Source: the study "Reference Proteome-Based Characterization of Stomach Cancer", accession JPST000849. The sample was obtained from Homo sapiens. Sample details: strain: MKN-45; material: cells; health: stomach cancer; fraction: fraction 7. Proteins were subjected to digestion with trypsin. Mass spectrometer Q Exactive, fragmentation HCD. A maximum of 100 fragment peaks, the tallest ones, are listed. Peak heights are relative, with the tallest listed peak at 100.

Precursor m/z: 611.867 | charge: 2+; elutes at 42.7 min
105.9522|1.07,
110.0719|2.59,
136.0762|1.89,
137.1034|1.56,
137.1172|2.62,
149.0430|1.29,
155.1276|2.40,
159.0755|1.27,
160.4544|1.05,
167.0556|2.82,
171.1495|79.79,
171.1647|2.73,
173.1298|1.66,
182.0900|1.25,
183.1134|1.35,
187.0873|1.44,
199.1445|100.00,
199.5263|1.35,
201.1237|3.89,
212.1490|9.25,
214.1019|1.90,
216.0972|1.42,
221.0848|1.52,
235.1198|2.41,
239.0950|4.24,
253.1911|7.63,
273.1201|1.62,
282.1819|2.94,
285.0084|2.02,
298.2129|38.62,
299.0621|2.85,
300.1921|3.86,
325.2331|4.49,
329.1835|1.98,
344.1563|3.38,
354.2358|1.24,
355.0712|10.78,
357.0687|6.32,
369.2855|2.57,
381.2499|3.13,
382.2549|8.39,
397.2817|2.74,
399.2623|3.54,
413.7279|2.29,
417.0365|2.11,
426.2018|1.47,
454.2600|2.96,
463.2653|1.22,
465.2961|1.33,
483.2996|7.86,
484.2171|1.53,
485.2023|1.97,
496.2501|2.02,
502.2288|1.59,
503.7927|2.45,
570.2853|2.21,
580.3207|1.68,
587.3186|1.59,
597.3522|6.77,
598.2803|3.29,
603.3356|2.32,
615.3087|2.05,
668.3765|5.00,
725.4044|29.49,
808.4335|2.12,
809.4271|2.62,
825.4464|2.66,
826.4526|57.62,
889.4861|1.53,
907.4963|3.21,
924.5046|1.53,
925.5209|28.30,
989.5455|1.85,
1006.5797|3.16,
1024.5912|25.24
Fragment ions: y1 = 155.1276 | y2 = 212.1490 | y3 = 325.2331 | y4 = 382.2549 | y5 = 483.2996 | y7 = 668.3765 | y8 = 725.4044 | y9 = 826.4526 | y9²⁺ = 413.7279 | y10 = 925.5209 | y10²⁺ = 463.2653 | y11 = 1024.5912 | b2 = 199.1445 | b3 = 298.2129 | b4 = 397.2817 | y1-H2O = 137.1172 | y5-H2O = 465.2961 | y6-NH3 = 580.3207 | y9-NH3 = 809.4271 | y10-H2O²⁺ = 454.2600 | y11-H2O = 1006.5797 | y11-H2O²⁺ = 503.7927 | a2 = 171.1495 | a4 = 369.2855 | internal TG = 159.0755 | internal VT-CO = 173.1298 | internal VT-H2O = 183.1134 | internal VT = 201.1237 | internal NT = 216.0972 | internal NTG = 273.1201 | internal VVT-H2O = 282.1819 | internal VVT = 300.1921 | internal VTGA = 329.1835 | internal TGAN = 344.1563 | internal VVVT = 399.2623
Leading candidate: VVVVTGANTGIGK[+8.0142]
Reliability: 99%
Molecular formula: C47[13C]6H95N13[15N]2O17 | Source protein: Retinol dehydrogenase 11 (RDH11, Q8TC12) | Protein positions: 43-55 | Protein's organism: Homo sapiens